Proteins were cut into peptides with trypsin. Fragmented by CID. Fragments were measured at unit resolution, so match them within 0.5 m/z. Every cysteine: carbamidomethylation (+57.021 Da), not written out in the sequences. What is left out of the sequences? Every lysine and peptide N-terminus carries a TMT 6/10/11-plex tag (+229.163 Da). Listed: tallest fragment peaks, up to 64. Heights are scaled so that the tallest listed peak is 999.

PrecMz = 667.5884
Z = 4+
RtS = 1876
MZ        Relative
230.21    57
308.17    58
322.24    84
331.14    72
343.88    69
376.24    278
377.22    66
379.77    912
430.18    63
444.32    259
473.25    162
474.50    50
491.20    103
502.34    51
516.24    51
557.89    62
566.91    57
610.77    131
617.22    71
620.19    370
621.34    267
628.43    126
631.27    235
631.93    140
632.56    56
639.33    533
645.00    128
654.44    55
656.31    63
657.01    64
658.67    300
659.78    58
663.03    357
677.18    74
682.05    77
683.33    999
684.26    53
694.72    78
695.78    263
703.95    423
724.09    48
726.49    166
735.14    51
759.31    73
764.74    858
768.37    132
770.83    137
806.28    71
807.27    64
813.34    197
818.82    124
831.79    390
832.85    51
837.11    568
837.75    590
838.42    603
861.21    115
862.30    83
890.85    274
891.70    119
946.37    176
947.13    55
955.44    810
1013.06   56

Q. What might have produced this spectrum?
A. GRAEDEGSTEEGGKADEDK (0.99)

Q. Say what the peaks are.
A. b4^2 at 322.24; y1 at 376.24; y1 M+1 at 377.22; b5^2 at 379.77; b6^2 at 444.32; y2 at 491.20; b8^2 at 516.24; b9^2 at 566.91; y7^2 at 610.77; y3 at 620.19; b10^2 at 631.27; b15^3 at 645.00; p-18^4 at 663.03; b16^3 at 683.33; b11^2 at 695.78; y9^2 at 703.95; b17^3 at 726.49; b18^3 at 764.74; y10^2 at 768.37; y5 at 806.28; y11^2 at 818.82; y13^2 at 890.85; y14^2 at 955.44; y15^2 at 1013.06

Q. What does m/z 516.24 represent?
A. m/z: 516.24 | Ion: b8^2 | Description: the first 8 residues (GRAEDEGS), charge 2+

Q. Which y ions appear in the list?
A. y1, y2, y3, y5, y7, y9, y10, y11, y13, y14 and y15.